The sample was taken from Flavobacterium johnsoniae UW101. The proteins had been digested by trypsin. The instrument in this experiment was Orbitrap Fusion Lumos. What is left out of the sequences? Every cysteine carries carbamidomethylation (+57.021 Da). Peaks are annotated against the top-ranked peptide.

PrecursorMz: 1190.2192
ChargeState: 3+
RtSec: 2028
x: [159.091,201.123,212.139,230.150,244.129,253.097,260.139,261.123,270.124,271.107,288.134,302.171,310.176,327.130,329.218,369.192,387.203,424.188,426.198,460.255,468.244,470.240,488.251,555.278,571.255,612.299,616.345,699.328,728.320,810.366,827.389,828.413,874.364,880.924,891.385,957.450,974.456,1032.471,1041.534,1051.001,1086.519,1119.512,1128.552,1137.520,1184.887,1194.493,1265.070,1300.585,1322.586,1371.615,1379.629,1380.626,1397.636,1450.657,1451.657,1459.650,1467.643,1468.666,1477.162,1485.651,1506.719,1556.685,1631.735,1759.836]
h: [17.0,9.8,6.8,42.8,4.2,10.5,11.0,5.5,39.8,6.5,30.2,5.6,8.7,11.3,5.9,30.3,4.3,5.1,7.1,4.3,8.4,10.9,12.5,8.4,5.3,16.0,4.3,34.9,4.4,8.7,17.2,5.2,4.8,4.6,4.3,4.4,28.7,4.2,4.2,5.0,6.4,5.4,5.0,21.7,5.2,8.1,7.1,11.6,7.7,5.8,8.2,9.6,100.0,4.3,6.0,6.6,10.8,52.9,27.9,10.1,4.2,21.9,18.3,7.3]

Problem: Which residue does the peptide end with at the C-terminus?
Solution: Residue: lysine (K).

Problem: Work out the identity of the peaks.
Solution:
  310.176 y2 +YK
  468.244 y4 +GT
  555.278 y5 +S
  612.299 y6 +G
  699.328 y7 +S
  827.389 y8 +Q
  974.456 y9 +F
  1137.520 y10 +Y
  1300.585 y11 +Y
  1397.636 y12 +P
  1468.666 y13 +A
  1631.735 y14 +Y
  1759.836 y15 +K
  1477.162 y26^2
  288.134 b2 +WT
  387.203 b3 +V
  488.251 b4 +T
  616.345 b5 +K
  1041.534 b9
  1506.719 b13
  1051.001 b18^2
  1086.519 b19^2 +A
  810.366 y8-NH3
  1119.512 y10-H2O
  1379.629 y12-H2O
  1450.657 y13-H2O
  1451.657 y13-NH3
  270.124 b2-H2O
  369.192 b3-H2O
  470.240 b4-H2O
  260.139 a2
  460.255 a4
  201.123 internal TV
  212.139 internal TK-H2O
  230.150 internal TK
  244.129 internal DK
  261.123 internal PY
  302.171 internal TVT
  327.130 internal PDN
  329.218 internal VTK
  424.188 internal PYY
  426.198 internal PDNV
  571.255 internal PYYF
  159.091 W immonium
  1380.626 y12-H2O+i

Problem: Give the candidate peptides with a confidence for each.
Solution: WTVTKPDNVSSQYSTDKYAPYYFQSGSGTYK (99%)